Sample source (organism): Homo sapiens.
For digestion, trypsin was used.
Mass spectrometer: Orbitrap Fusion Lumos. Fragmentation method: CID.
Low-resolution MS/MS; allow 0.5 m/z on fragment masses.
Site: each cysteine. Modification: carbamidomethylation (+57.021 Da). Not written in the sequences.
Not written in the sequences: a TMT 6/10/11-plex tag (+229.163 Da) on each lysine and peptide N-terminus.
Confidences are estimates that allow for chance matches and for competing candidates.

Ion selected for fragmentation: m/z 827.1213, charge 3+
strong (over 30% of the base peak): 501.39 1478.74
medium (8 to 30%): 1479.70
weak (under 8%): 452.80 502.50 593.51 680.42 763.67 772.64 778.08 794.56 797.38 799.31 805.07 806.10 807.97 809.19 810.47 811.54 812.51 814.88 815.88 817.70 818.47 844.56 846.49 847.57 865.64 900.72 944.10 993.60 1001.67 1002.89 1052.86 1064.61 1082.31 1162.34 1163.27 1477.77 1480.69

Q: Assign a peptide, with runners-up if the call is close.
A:
* SYLSGGAGAAGGGGADPGNKK	near certain, 99%

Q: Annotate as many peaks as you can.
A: y5^2 501.39 | b3 593.51 | b4 680.42 | b6 794.56 | y17^2 900.72 | y18^2 944.10 | b9 993.60 | y5 1001.67 | b10 1064.61 | y20^2 1082.31 | b16 1478.74 | b16 M+1 1479.70

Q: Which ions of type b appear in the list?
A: b3, b4, b6, b9, b10 and b16.

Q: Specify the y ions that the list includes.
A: y5, y17, y18 and y20.